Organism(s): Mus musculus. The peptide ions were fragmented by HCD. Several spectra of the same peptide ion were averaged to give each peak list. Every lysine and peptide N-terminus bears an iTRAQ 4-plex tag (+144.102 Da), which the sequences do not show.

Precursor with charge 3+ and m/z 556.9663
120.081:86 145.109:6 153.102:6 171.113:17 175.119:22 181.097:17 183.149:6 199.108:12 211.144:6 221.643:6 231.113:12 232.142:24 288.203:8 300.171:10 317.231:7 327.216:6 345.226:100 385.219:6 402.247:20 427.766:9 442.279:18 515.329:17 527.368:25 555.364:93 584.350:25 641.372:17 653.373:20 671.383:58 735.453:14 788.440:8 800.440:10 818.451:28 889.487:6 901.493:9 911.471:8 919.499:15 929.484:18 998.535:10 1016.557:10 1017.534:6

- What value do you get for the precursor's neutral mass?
  From (m/z − 1.00728) × 3 we get 1667.877 Da.

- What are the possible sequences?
  SLPLPTFSS[Phospho]LNLR
Confidence in the match: probable
Alternative assignments: none in contention

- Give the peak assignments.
  345.226 b2, 555.364 b4, 120.081 F immonium, 671.383 y6-H3PO4, 818.451 y7-H3PO4, 527.368 a4, 584.350 y5-H3PO4, 232.142 b1, 175.119 y1, 402.247 y3, 442.279 b3, 515.329 y4, 181.097 internal-PT-H2O, 171.113 internal-PT-CO, 919.499 y8-H3PO4, 735.453 b6-H2O, 199.108 internal-PT, 1016.557 y9-H3PO4, 288.203 y2, 317.231 a2, 183.149 internal-LP-CO, 211.144 internal-LP, 385.219 y3-NH3, 145.109 intact tag, 327.216 b2-H2O

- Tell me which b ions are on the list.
  b1, b2, b3 and b4.

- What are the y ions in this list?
  y1, y2, y3 and y4.